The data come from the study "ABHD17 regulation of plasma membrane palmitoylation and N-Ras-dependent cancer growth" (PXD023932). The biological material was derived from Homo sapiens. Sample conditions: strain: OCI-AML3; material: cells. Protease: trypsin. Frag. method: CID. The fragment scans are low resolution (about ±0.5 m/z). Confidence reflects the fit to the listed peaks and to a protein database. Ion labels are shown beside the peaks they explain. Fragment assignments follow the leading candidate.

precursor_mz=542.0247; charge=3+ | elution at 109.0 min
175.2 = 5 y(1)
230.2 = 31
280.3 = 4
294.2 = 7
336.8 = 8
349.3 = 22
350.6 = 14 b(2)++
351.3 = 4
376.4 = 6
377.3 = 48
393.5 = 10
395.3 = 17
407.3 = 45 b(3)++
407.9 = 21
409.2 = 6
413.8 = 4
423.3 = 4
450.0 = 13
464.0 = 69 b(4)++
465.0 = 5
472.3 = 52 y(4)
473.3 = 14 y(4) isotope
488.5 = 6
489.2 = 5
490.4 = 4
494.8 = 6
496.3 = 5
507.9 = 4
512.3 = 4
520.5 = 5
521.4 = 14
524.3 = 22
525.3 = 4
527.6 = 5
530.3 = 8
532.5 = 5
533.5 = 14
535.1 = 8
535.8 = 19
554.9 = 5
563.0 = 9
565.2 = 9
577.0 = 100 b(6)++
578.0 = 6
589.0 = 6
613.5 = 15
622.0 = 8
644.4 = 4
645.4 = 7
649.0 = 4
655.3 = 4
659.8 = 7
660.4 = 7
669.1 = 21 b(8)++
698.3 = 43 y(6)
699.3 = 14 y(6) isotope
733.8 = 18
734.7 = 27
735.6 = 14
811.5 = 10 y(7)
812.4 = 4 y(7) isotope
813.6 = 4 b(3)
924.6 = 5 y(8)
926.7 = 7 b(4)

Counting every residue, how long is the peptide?
10 amino acid residues.

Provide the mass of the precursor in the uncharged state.
Multiplying (m/z − 1.00728) by 3 gives a neutral mass of 1623.052 Da.

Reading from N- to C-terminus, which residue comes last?
Arginine (R).

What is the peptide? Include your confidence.
(tmt)-K(tmt)ILLPEPSIR [very high, 99%]

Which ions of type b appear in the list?
b2, b3, b4, b6 and b8.